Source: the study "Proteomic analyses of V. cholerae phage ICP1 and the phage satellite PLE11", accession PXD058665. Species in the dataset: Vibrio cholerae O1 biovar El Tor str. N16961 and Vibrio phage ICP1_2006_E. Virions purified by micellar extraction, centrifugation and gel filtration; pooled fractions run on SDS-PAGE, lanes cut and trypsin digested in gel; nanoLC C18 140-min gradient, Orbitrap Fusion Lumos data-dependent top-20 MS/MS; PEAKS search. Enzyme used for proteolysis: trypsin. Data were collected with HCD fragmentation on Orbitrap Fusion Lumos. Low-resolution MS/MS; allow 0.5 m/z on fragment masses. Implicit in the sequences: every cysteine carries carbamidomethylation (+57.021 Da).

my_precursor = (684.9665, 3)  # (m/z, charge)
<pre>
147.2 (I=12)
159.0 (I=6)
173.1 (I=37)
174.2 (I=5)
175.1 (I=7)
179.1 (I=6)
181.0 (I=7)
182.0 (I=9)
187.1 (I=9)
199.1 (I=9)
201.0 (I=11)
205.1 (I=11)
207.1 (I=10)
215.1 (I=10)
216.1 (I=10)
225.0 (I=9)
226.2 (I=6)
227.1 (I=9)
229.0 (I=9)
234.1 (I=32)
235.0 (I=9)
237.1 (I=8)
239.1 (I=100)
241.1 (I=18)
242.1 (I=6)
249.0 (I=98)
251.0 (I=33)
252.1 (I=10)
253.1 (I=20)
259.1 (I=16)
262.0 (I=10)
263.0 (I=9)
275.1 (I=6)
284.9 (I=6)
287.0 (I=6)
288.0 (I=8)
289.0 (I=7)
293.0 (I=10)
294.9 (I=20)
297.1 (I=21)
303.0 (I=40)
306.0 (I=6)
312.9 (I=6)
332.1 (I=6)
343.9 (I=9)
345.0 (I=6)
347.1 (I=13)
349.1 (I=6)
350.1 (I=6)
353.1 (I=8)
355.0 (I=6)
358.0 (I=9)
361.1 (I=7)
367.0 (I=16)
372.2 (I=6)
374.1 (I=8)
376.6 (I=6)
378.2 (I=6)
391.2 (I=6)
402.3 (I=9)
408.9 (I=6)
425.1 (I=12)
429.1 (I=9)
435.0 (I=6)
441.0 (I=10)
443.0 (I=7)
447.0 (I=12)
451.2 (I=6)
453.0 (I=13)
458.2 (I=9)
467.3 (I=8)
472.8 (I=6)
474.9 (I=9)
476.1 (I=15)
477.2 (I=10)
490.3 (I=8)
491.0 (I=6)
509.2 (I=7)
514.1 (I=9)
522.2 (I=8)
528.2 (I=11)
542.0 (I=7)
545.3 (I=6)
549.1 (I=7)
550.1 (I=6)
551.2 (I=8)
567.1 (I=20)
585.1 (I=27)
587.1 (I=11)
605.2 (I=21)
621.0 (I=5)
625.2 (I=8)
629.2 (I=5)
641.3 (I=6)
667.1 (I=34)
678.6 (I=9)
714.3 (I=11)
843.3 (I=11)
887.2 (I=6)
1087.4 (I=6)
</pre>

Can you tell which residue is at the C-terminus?
K (lysine).

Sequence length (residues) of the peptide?
Residues: 17.

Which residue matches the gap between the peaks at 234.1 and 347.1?
They sit 113.0 apart, and that matches leucine or isoleucine (L/I) (residue mass 113.1).

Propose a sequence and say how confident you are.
{"SIDHNFEEDM[Oxidation]DVEELSK": "99%"}

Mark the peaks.
173.1 (a2), 201.0 (b2), 227.1 (b4^2), 234.1 (y2), 239.1 (y4^2), 288.0 (a3), 303.0 (y5^2), 347.1 (y3), 425.1 (a4), 458.2 (y4-H2O), 476.1 (y4), 549.1 (b5-H2O), 567.1 (b5), 605.2 (y5), 714.3 (b6), 843.3 (b7), 1087.4 (b9)

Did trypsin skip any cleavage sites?
The peptide contains none.

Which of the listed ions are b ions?
b2, b4, b5, b6, b7 and b9.

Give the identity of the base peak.
m/z 239.1, ion y4^2, the last 4 residues (ELSK), charge 2+.